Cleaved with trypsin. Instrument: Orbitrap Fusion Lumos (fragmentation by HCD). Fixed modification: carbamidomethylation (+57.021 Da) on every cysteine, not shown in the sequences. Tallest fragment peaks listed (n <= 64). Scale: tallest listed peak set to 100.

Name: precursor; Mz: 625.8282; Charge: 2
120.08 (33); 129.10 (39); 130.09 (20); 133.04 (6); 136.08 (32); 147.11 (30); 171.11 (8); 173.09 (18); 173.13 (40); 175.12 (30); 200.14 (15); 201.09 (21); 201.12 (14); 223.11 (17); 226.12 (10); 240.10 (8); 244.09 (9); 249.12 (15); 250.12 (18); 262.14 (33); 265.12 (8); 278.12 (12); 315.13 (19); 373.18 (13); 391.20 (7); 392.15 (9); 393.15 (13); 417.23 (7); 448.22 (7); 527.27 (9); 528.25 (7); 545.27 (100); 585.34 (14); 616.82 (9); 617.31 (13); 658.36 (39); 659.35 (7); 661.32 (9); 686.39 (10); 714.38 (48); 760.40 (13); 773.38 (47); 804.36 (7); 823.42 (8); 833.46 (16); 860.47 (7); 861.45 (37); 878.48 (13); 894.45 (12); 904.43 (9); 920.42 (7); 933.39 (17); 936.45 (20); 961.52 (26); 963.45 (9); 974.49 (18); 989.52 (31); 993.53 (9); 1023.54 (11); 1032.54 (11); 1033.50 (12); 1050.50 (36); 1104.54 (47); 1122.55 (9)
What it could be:
1) SLIRDEFQDK - 99%
Calculated monoisotopic mass: 1249.6303 Da; Precursor error: +9.3 ppm; Explained intensity: 41%; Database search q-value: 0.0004; Neutral mass: 1249.642 Da; Order not fixed by the main ion series: S1-L2, I3-D5
Fragment matches: 147.11 = y1 | 262.14 = y2 | 201.12 = b2 | 585.34 = b5 | 714.38 = b6 | 861.45 = b7 | 989.52 = b8 | 1104.54 = b9 | 129.10 = y1-H2O | 130.09 = y1-NH3 | 373.18 = y3-NH3 | 920.42 = y7-NH3 | 1033.50 = y8-NH3 | 173.13 = a2 | 686.39 = a6 | 833.46 = a7 | 961.52 = a8 | 616.82 = precursor-H2O++ | 617.31 = precursor-NH3++ | 392.15 = DEF internal | 120.08 = F immonium